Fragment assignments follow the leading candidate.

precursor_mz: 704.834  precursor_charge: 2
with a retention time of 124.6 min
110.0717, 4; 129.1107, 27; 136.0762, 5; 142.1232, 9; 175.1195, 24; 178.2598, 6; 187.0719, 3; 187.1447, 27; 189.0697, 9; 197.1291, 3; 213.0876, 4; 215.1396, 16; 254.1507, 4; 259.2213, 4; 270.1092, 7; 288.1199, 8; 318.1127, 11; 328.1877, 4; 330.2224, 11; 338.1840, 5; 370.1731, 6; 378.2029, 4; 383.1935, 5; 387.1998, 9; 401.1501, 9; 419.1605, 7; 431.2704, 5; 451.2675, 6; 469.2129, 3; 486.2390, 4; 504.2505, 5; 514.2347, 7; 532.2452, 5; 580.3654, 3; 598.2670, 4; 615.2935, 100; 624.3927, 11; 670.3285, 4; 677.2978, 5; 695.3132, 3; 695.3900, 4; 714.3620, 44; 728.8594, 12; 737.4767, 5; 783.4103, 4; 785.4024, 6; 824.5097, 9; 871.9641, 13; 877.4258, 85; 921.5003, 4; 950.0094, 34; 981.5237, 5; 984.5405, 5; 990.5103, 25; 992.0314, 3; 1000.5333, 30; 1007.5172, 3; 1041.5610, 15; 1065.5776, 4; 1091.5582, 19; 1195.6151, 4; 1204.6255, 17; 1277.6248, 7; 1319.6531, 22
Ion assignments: 175.1195: y(1) +R | 387.1998: y(3) +PD | 615.2935: y(5) +PM | 714.3620: y(6) +V | 877.4258: y(7) +Y | 990.5103: y(8) +L | 1091.5582: y(9) +T | 1277.6248: y(11) +GE | 189.0697: b(2) +MG | 318.1127: b(3) +E | 419.1605: b(4) +T | 532.2452: b(5) +L | 695.3132: b(6) +Y | 370.1731: y(3)-NH3 | 598.2670: y(5)-NH3 | 401.1501: b(4)-H2O | 514.2347: b(5)-H2O | 677.2978: b(6)-H2O | 504.2505: a(5) | 187.0719: int. GE | 187.1447: int. TL-CO | 197.1291: int. VP | 213.0876: int. PD | 215.1396: int. TL | 270.1092: int. GET-H2O | 288.1199: int. GET | 378.2029: int. TLY | 136.0762: immonium Y
Putative peptide: MGETLYVPMPDR
Posterior probability: 0.99
Modified residues: none
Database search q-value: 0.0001
From protein: Sarcosine oxidase alpha subunit protein (soxAch, Q2K480)
Residues: 965-976
Neutral mass: 1407.653 Da
Order not shown by the fragments: P8-M9, P10-D11

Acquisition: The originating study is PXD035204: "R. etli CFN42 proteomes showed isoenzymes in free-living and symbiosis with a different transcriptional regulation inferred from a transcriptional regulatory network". The sample is from Rhizobium etli CFN 42. Comparative proteomics of Rhizobium etli CFN42 grown free-living for 6 h in ammonium-succinate minimal medium versus bacteroids isolated from Phaseolus vulgaris nodules at 18 days post-inoculation. Protein profiles were used to identify condition-specific isoenzymes and to infer transcriptional regulatory networks for each state. Sample conditions: strain: CFN42; material: free-living cells; setting: free-living culture; time: 6 h growth; medium: minimal medium with ammonium chloride and succinate. enzyme=trypsin. The fragmentation method was HCD, and the measurements were made on LTQ.